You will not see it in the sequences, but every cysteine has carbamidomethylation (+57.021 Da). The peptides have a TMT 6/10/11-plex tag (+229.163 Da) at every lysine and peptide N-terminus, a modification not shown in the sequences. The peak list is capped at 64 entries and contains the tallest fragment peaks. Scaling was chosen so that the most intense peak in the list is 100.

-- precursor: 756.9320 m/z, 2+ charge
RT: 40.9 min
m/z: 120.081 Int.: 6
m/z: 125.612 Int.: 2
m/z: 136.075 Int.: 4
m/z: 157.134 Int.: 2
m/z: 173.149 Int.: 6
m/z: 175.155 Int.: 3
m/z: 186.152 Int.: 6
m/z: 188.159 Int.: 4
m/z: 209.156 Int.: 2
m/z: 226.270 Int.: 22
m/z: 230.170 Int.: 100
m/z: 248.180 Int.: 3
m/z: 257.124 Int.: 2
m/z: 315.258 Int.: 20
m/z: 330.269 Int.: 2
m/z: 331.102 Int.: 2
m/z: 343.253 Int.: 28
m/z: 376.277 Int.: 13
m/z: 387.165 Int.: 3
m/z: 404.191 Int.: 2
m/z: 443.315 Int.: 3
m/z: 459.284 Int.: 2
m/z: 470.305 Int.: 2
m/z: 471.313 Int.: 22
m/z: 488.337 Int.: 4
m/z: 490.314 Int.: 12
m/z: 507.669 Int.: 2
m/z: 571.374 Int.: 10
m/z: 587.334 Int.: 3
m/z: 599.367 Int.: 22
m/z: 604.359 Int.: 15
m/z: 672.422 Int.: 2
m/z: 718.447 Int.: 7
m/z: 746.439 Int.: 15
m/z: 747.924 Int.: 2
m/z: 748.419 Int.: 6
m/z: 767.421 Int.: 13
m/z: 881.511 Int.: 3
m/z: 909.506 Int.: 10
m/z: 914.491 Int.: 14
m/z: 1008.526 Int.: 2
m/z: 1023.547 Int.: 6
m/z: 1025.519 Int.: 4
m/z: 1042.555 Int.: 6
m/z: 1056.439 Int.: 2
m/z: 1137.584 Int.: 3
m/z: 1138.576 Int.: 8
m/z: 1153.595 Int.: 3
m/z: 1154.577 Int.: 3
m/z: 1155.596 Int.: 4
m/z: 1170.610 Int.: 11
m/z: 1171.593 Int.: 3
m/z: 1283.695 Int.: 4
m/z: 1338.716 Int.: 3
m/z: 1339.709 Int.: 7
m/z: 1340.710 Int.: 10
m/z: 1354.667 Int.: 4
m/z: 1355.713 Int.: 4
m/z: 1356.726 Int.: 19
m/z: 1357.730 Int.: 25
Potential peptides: {"AAVQFYNNK": "55%", "AAQVFYNNK": "20%", "something else": "25%"}
These differ by one swap of neighbours.
Precursor neutral mass: 1511.849 Da
Annotation, taking the likeliest candidate:
m/z: 120.081 Int.: 6 "Imm-F"
m/z: 125.612 Int.: 2 "none"
m/z: 136.075 Int.: 4 "Imm-Y"
m/z: 157.134 Int.: 2 "none"
m/z: 173.149 Int.: 6 "none"
m/z: 175.155 Int.: 3 "none"
m/z: 186.152 Int.: 6 "none"
m/z: 188.159 Int.: 4 "none"
m/z: 209.156 Int.: 2 "none"
m/z: 226.270 Int.: 22 "none"
m/z: 230.170 Int.: 100 "whole tag"
m/z: 248.180 Int.: 3 "none"
m/z: 257.124 Int.: 2 "none"
m/z: 315.258 Int.: 20 "none"
m/z: 330.269 Int.: 2 "none"
m/z: 331.102 Int.: 2 "none"
m/z: 343.253 Int.: 28 "none"
m/z: 376.277 Int.: 13 "y1"
m/z: 387.165 Int.: 3 "none"
m/z: 404.191 Int.: 2 "none"
m/z: 443.315 Int.: 3 "a3"
m/z: 459.284 Int.: 2 "none"
m/z: 470.305 Int.: 2 "none"
m/z: 471.313 Int.: 22 "b3"
m/z: 488.337 Int.: 4 "none"
m/z: 490.314 Int.: 12 "y2"
m/z: 507.669 Int.: 2 "none"
m/z: 571.374 Int.: 10 "a4"
m/z: 587.334 Int.: 3 "y3-17"
m/z: 599.367 Int.: 22 "b4"
m/z: 604.359 Int.: 15 "y3"
m/z: 672.422 Int.: 2 "none"
m/z: 718.447 Int.: 7 "a5"
m/z: 746.439 Int.: 15 "b5"
m/z: 747.924 Int.: 2 "precursor-18(2+)"
m/z: 748.419 Int.: 6 "precursor-17(2+)"
m/z: 767.421 Int.: 13 "y4"
m/z: 881.511 Int.: 3 "a6"
m/z: 909.506 Int.: 10 "b6"
m/z: 914.491 Int.: 14 "y5"
m/z: 1008.526 Int.: 2 "none"
m/z: 1023.547 Int.: 6 "b7"
m/z: 1025.519 Int.: 4 "y6-17"
m/z: 1042.555 Int.: 6 "y6"
m/z: 1056.439 Int.: 2 "none"
m/z: 1137.584 Int.: 3 "b8"
m/z: 1138.576 Int.: 8 "none"
m/z: 1153.595 Int.: 3 "none"
m/z: 1154.577 Int.: 3 "none"
m/z: 1155.596 Int.: 4 "none"
m/z: 1170.610 Int.: 11 "none"
m/z: 1171.593 Int.: 3 "none"
m/z: 1283.695 Int.: 4 "none"
m/z: 1338.716 Int.: 3 "none"
m/z: 1339.709 Int.: 7 "none"
m/z: 1340.710 Int.: 10 "none"
m/z: 1354.667 Int.: 4 "none"
m/z: 1355.713 Int.: 4 "none"
m/z: 1356.726 Int.: 19 "none"
m/z: 1357.730 Int.: 25 "none"

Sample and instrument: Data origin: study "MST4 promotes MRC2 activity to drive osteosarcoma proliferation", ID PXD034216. The sample material stems from Homo sapiens. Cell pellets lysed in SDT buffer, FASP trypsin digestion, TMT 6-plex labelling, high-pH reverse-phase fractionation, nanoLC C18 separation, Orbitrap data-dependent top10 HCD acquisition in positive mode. Recorded for this sample: strain: SaOS-2; material: osteosarcoma cells; tmt mix: MST4 overexpression and empty vector control, three replicates each. The protease used was trypsin. Instrument: Orbitrap Fusion, HCD.